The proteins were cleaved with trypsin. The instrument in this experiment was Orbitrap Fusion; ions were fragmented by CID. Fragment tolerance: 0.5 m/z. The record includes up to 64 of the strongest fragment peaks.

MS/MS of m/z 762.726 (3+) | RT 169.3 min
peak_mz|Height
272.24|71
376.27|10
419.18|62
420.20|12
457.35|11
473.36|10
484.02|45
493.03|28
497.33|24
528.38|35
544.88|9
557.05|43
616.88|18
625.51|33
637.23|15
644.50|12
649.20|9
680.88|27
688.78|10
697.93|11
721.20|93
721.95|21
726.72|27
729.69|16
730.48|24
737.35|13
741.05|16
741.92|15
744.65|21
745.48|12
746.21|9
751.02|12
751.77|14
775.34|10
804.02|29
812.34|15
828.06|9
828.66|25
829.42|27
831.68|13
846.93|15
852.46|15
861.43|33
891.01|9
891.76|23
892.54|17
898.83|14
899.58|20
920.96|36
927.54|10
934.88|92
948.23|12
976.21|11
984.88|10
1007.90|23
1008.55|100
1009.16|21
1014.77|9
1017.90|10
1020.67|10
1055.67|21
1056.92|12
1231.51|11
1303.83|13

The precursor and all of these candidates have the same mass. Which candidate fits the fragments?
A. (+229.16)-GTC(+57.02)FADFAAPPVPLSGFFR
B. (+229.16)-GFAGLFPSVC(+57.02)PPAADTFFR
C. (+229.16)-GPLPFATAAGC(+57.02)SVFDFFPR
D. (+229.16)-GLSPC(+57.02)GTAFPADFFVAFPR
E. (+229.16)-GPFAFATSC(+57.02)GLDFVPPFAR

The answer is (+229.16)-GPLPFATAAGC(+57.02)SVFDFFPR, option C. How many b and y ions match? 1 for A, 1 for B, 14 for C, 3 for D and 2 for E.

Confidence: very strong
Ion assignments: y2 = 272.24; y3 = 419.18; y3 iso1 = 420.20; b3 = 497.33; b9 2+ = 528.38; b10 2+ = 557.05; b11 2+ = 637.23; b13-H2O 2+ = 721.20; b6 = 812.34; y15 2+ = 846.93; y7 = 927.54; b16 2+ = 934.88; b17 2+ = 1007.90; b9 = 1055.67; b18 2+ = 1056.92; y10 = 1231.51